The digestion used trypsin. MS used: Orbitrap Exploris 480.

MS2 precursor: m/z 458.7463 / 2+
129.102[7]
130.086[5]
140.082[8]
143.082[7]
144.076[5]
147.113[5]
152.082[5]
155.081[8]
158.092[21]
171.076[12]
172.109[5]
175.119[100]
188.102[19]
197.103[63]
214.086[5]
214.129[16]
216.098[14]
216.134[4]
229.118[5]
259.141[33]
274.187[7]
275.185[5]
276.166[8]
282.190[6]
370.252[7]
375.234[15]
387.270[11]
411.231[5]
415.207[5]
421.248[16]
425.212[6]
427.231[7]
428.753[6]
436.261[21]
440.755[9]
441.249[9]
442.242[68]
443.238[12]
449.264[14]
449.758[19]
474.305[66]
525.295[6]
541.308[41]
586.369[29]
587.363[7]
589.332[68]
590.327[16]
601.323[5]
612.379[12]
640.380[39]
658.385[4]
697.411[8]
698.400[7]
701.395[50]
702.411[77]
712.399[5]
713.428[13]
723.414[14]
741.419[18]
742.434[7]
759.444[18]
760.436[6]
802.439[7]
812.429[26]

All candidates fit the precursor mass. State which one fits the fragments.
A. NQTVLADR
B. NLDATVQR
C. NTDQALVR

C. b and y ions with a match: 2 for A, 2 for B and 7 for C.

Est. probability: 99%
Marked peaks:
* 175.119 = y(1)
* 701.395 = y(6)
* 586.369 = y(5)
* 158.092 = y(1)-17
* 188.102 = a(2)
* 216.098 = b(2)
* 387.270 = y(3)
* 274.187 = y(2)
* 802.439 = y(7)
Probably mixed in: GRIDVVTR, charge 2, m/z 458.27; its peaks: b(2) 214.129, y(2) 276.166, y(3) 375.234, b(4) 442.242, y(4) 474.305, b(5) 541.308, y(5) 589.332, b(6) 640.380, y(6) 702.411